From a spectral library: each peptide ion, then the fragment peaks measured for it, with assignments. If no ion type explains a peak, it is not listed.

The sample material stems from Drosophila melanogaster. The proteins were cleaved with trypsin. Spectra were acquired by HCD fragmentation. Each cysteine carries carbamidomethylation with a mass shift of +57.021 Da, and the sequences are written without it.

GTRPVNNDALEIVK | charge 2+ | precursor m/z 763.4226
102.06 66 E immonium
129.10 434 y1-H2O
130.09 210 y1-NH3
147.11 537 y1
159.08 84 b2
169.13 70 internal-PV-CO
197.13 137 internal-PV
215.14 100 internal-LE-CO
228.17 78 y2-H2O
243.13 102 internal-LE
246.18 382 y2
315.18 116 b3
359.27 137 y3
463.23 103 b9++
488.31 124 y4
584.29 100 b11++
672.43 102 y6
854.42 264 b8
925.46 380 b9
1038.54 213 b10
1167.58 999 b11
1252.67 93 a12
1280.67 314 b12
1351.73 92 a13
1379.73 222 b13
How sure: 99%

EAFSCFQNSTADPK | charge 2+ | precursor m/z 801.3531
120.08 805 F immonium
129.10 532 y1-H2O
133.04 74 C(cam) immonium
147.11 75 y1
173.09 161 a2
183.08 126 b2-H2O
201.09 369 b2
207.11 77 internal-FS-CO
226.16 123 y2-H2O
235.11 67 internal-FS
244.17 999 y2
248.07 84 internal-SC
330.15 101 b3-H2O
348.16 113 b3
359.19 78 y3
417.18 62 b4-H2O
531.28 78 y5
550.21 48 internal-CFQN
618.31 135 y6
732.36 208 y7
843.39 94 y8-NH3
860.41 156 y8
1007.49 310 y9
1167.52 153 y10
1254.54 177 y11
How sure: 99%

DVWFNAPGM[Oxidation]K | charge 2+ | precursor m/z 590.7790
104.05 25 M immonium
120.08 156 F immonium
129.10 205 y1-H2O
130.09 38 y1-NH3
147.11 68 y1
159.09 999 W immonium
169.10 36 internal-AP
187.11 511 a2
215.10 113 b2
294.15 36 y2
302.12 53 internal-PGM[Oxidation]
306.16 138 internal-WF-CO
334.16 55 internal-WF
351.17 32 y3
384.23 288 y4-CH4SO
401.18 85 b3
430.21 41 y4-H2O
448.22 473 y4
455.26 51 y5-CH4SO
475.22 65 y8-NH3++
519.26 151 y5
569.31 144 y6-CH4SO
616.28 40 y6-NH3
633.30 307 y6
716.38 248 y7-CH4SO
780.37 326 y7
902.45 131 y8-CH4SO
966.45 106 y8
How sure: 99%

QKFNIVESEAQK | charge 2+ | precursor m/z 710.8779
101.07 136 a1
120.08 149 F immonium
129.10 999 y1-H2O
130.09 137 y1-NH3
147.11 302 y1
239.15 483 b2-H2O
240.14 603 b2-NH3
257.16 286 b2
258.15 146 y2-NH3
275.17 97 y2
346.21 193 y3
387.20 88 b3-NH3
404.23 162 b3
456.25 366 internal-NIVE
500.27 97 b4-H2O
562.28 297 y5
613.35 96 b5-H2O
614.33 157 b5-NH3
691.33 360 y6
701.87 235 p-H2O++
702.37 301 p-H2O++ iso1
790.40 629 y7
903.48 254 y8
1017.52 314 y9
1164.59 550 y10
How sure: 99%